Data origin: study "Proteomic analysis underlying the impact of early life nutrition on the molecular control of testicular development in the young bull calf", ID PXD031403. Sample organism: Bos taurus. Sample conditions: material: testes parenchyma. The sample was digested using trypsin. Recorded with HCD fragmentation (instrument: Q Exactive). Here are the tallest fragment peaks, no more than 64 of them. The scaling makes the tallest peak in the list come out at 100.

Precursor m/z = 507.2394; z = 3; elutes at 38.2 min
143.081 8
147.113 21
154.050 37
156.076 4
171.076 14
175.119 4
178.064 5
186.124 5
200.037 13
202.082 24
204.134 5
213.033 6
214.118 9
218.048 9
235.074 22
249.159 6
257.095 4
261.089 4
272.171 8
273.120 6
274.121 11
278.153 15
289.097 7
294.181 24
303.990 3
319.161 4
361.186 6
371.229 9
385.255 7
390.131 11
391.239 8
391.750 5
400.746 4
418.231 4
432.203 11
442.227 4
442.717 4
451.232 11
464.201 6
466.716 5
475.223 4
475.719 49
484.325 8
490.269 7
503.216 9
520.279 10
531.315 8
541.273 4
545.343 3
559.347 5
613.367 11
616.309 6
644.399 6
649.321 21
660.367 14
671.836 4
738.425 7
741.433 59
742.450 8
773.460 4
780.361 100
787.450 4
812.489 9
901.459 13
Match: C(cam)QAEEEIDEIRK
Posterior probability: 0.90
Elemental formula: C61H102N18O25S; Matched intensity: 8%; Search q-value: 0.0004; Species: Bos taurus
Ions assigned: 147.113 (y(1)), 660.367 (y(5)), 289.097 (b(2)), 616.309 (y(10)++), 671.836 (y(11)-NH3++), 773.460 (y(6)), 545.343 (y(4))
Likely co-fragmented peptide: SNAPILVDGK, charge 2, m/z 507.28; its peaks: 202.082 (b(2)), 204.134 (y(2)), 273.120 (b(3)), 319.161 (y(3)), 418.231 (y(4)), 531.315 (y(5)), 644.399 (y(6)), 812.489 (y(8))